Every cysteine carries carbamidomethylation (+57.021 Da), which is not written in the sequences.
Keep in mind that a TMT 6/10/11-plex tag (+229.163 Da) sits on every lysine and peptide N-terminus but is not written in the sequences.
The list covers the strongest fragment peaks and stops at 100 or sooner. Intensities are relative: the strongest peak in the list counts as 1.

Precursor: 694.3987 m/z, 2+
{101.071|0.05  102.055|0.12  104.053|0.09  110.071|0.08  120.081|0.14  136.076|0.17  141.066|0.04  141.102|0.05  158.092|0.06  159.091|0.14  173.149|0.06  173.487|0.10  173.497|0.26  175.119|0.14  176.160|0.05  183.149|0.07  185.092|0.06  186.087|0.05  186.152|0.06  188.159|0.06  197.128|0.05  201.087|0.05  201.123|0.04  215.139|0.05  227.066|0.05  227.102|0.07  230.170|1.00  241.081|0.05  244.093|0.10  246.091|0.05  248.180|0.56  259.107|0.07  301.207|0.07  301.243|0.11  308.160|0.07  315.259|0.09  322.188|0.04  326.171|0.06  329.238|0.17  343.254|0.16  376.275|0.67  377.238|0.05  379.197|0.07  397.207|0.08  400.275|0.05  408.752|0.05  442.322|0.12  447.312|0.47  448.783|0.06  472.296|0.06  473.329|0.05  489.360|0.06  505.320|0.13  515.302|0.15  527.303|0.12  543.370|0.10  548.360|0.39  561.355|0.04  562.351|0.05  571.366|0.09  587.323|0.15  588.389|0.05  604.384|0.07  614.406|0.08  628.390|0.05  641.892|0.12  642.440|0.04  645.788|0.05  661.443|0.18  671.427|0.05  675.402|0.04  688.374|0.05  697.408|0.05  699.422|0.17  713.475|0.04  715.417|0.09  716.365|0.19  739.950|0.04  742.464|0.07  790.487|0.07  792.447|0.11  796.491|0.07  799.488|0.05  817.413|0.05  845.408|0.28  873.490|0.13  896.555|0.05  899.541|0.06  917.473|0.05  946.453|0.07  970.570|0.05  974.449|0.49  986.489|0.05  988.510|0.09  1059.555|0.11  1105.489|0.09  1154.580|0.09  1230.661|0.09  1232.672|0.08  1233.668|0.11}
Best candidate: VADISLAAWGR
How sure: high, 90%
Molecular formula: C60[13C]4H103N16[15N]O17 | Calculated mass: 1386.7822 Da | Precursor mass error: +0.4 ppm | Matched intensity: 21% | Bond coverage: 8 of 10
Fragment ions:
158.092  y1-NH3
159.091  immonium W
175.119  y1
230.170  cleaved tag
301.243  a1
329.238  b1
400.275  b2
515.302  b3
628.390  b4
697.408  b5-H2O
715.417  b5
873.490  y8
899.541  b7
970.570  b8
988.510  y9
1059.555  y10
Likely also present: LEDEEEMNAELTAK, 3+, precursor 694.02. Ions: y1 376.275, y2 447.312, b2 472.296, y3 548.360, b3 587.323, y4 661.443, b4 716.365, y5 790.487, b5 845.408, b6 974.449, b7 1105.489

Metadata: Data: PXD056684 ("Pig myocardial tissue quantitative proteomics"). This sample is of Sus scrofa domesticus origin. Conditions of this sample: strain: Large White; material: myocardial tissue. The protease here was trypsin. Spectra were acquired by HCD fragmentation; the instrument was Orbitrap Fusion.